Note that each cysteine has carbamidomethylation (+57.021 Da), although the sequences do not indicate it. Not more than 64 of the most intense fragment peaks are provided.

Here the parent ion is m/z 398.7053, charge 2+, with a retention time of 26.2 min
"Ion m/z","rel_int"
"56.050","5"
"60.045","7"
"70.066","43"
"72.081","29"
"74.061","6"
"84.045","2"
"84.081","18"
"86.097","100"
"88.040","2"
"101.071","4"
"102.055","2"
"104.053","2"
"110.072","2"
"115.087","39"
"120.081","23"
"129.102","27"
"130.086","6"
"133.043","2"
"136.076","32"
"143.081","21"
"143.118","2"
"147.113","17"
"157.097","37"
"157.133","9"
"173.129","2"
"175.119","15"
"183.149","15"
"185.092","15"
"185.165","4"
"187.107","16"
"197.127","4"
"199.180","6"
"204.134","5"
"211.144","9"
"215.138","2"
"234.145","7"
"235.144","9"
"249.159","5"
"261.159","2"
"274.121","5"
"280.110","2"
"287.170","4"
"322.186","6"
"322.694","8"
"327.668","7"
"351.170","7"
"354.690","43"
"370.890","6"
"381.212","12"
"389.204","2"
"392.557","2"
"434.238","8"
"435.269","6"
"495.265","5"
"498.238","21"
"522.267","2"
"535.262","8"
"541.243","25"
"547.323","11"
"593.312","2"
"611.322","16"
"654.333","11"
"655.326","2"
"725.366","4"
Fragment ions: 60.045 (S immonium); 84.081 (K-NH3 immonium); 86.097 (L/I immonium); 115.087 (a2+); 120.081 (F immonium); 129.102 (y1-H2O+); 130.086 (y1-NH3+); 133.043 (C(cam) immonium); 143.081 (b2+); 147.113 (y1+); 234.145 (y2+); 327.668 (y5++); 381.212 (y3+); 541.243 (y4+); 654.333 (y5+); 725.366 (y6+)
Assignment: AAICFSK (prob. 0.99)
Formula: C35H57N9O10S
Monoisotopic mass: 795.3949 Da
Error: +1.4 ppm
Intensity explained: 42%
Cleavages seen: 6 of 6
Protein match: Phospholipase A2 (PLA2G1B, P04054)
Residues: 124-130
Taxon: Homo sapiens
Precursor neutral mass: 795.396 Da
Cleavage: one end was not made by the enzyme
Residues whose order the peaks leave open: none

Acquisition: Protease for the digest: trypsin.